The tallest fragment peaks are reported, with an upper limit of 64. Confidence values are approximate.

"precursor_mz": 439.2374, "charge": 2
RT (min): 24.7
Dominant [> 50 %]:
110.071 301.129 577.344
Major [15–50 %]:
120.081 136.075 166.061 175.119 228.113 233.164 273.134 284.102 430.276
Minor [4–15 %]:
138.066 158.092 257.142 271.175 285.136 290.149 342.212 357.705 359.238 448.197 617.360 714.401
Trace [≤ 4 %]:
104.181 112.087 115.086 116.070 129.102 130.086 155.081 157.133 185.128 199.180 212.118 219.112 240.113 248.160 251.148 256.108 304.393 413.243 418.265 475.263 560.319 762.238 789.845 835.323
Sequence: YHFAALR
Posterior probability: 0.99
Mods: none; Formula: C42H60N12O9; Bonds covered: 5 of 6; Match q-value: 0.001
Peak labels: 175.119 [y1] | 359.238 [y3] | 430.276 [y4] | 577.344 [y5] | 714.401 [y6] | 357.705 [y6²⁺] | 301.129 [b2] | 448.197 [b3] | 158.092 [y1-NH3] | 271.175 [y2-NH3] | 342.212 [y3-NH3] | 560.319 [y5-NH3] | 273.134 [a2] | 157.133 [internal AL-CO] | 185.128 [internal AL] | 219.112 [internal FA] | 285.136 [internal HF] | 290.149 [internal FAA] | 110.071 [H immonium] | 112.087 [R-NH3 immonium] | 120.081 [F immonium] | 136.075 [Y immonium]

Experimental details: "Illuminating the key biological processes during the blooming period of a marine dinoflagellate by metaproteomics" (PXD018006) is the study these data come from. Taxonomy: Prorocentrum donghaiense. Sample details: material: cells (field phytoplankton); setting: coastal sea, dinoflagellate bloom area; extract: tryptic peptides, high-pH reversed-phase fraction. The enzyme used for digestion was trypsin. The measurements used Q Exactive HF as the mass spectrometer and HCD for fragmentation.